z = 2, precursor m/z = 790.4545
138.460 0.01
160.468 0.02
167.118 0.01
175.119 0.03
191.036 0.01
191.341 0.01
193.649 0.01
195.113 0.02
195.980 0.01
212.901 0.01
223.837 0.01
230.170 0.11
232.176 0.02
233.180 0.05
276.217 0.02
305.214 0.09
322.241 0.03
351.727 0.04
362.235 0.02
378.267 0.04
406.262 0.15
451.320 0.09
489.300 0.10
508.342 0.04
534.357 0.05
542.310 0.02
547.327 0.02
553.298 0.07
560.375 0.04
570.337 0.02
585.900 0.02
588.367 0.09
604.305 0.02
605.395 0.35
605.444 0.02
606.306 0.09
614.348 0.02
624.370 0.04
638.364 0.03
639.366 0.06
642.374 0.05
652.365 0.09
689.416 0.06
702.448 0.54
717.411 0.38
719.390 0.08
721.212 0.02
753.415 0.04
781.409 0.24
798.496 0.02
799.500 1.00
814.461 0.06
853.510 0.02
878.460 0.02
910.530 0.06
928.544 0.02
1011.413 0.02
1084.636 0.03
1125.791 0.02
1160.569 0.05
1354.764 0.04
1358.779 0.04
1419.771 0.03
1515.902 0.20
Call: [+304.2071]-TM[+15.9949]VEPPPGK[+304.2071] (very high)
Mods: a TMTpro tag on the N-terminus, oxidation on M2 and a TMTpro tag on K9
Calculated mass: 1578.8937 Da
Precursor mass error: +0.5 ppm
Explained intensity: 71%
Cleavages seen: 8 of 8
Neutral mass: 1578.894 Da
Peak identities:
* 799.500 = y5
* 702.448 = y4
* 717.411 = b4-CH4SO
* 605.395 = y3
* 781.409 = b4
* 406.262 = b1
* 489.300 = b2-CH4SO
* 305.214 = whole tag
* 588.367 = y3-NH3
* 451.320 = y1
* 652.365 = b3
* 553.298 = b2
* 814.461 = b5-CH4SO
* 910.530 = y6-H2O
* 378.267 = a1
* 508.342 = y2
* 351.727 = y4 2+
* 753.415 = a4
* 624.370 = a3
* 928.544 = y6
* 878.460 = b5
* 195.113 = PP internal
* 167.118 = PP-CO internal

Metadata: Source species: Mus musculus. Sample conditions: strain: C57BL/6J; genotype: wild type; mixed in run: ages 6, 15, 24 and 30 months. The protease here was trypsin. For these measurements the instrument was Orbitrap Fusion Lumos.